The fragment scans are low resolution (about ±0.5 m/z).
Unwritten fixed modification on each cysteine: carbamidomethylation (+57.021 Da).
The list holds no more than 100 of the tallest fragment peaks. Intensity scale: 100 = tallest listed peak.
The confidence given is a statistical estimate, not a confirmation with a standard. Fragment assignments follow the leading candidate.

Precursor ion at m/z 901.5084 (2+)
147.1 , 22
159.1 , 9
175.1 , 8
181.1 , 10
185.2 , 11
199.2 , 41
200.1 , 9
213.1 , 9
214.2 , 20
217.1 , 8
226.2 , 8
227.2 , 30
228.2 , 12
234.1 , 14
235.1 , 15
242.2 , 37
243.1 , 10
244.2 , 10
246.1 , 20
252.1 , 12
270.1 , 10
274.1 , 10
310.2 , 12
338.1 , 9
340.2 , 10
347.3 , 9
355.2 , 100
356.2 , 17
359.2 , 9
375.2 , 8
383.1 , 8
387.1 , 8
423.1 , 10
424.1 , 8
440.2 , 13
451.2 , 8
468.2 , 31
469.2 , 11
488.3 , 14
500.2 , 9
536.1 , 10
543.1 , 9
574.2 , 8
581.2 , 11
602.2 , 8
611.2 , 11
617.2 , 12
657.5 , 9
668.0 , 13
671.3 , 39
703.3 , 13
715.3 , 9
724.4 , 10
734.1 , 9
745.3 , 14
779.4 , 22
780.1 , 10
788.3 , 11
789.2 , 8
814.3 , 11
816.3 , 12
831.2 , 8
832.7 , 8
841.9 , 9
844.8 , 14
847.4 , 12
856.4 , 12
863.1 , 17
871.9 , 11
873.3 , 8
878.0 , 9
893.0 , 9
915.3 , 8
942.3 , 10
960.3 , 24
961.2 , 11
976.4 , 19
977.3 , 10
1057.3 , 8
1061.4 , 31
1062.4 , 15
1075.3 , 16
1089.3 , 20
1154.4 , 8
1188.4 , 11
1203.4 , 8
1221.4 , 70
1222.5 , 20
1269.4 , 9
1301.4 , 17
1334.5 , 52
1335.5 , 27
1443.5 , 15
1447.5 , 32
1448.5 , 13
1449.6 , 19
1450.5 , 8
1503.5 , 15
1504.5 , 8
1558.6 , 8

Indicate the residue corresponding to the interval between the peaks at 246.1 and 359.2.
Taking the difference yields 113.1, in agreement with leucine or isoleucine (L/I), residue mass 113.1.

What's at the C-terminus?
Lysine, i.e. K.

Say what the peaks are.
y1 +K: 147.1
y2 +V: 246.1
y3 +I: 359.2
y4 +E: 488.3
y5 +E: 617.2
y6 +K: 745.3
y7 +Q: 873.3
y8 +S: 960.3
y9 +T: 1061.4
y10 +C: 1221.4
y10++: 611.2
y11 +L: 1334.5
y11++: 668.0
y12 +L: 1447.5
y13++ +Q: 788.3
b2 +IL: 227.2
b3 +Q: 355.2
b4 +L: 468.2
b5 +L: 581.2
b9: 1057.3
b12 +KEE: 1443.5
y7-NH3: 856.4
b3-NH3: 338.1
b4-NH3: 451.2
a2: 199.2
a4: 440.2
b6-NH3 or y12++: 724.4
b3 isotope: 356.2
b4 isotope: 469.2
y8 isotope: 961.2
y9 isotope: 1062.4
y10 isotope: 1222.5
y11 isotope: 1335.5
y12 isotope: 1448.5

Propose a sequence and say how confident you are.
ILQLLCTSQKEEIVK (confidence 99%)

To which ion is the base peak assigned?
The signal at m/z 355.2 is annotated b3: the first 3 residues (ILQ), charge 1+.

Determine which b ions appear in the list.
b2, b3, b4, b5, b9 and b12.

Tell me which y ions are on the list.
y1, y2, y3, y4, y5, y6, y7, y8, y9, y10, y11, y12 and y13.

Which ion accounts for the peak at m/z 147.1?
Peak at m/z 147.1, assigned y1: the last residue (K), charge 1+.